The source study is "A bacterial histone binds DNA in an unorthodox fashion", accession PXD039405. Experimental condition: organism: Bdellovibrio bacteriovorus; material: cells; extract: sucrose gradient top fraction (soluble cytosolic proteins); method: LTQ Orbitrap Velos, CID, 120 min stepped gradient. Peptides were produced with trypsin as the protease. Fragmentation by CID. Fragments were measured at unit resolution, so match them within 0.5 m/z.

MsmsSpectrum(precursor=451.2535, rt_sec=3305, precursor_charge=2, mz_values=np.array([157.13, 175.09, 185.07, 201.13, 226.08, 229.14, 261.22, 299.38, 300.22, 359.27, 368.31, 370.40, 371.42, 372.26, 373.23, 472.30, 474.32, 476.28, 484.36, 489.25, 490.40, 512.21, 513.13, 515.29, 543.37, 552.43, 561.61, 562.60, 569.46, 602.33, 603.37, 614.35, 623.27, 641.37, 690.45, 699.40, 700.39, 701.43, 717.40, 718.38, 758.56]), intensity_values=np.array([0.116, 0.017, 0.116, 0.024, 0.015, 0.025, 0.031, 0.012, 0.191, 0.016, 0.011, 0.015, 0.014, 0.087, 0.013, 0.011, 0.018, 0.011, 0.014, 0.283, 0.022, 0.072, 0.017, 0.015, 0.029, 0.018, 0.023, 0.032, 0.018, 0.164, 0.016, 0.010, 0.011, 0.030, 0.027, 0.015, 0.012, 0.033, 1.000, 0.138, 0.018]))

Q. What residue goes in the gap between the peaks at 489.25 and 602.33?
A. They sit 113.08 apart, and that matches leucine or isoleucine (L/I) (residue mass 113.08).

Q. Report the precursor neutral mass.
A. Mass (neutral) 900.492 Da, computed as (m/z − 1.00728) × 2.

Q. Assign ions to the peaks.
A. {"157.13": "a2", "185.07": "b2", "261.22": "y2", "300.22": "b3", "372.26": "y3-H2O", "489.25": "y4", "490.40": "y4 isotope", "512.21": "b5", "513.13": "b5 isotope", "602.33": "y5", "603.37": "y5 isotope", "641.37": "b6", "717.40": "y6", "718.38": "y6 isotope"}

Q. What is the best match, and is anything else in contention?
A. AIDIVENK (very strong)

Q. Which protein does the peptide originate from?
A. Branched-chain amino acid ABC transporter substrate-binding protein (AZI85_02565, A0A150WWL2, Bdellovibrio bacteriovorus), residues 98 to 105 (not unique: other genes encoding it, 2).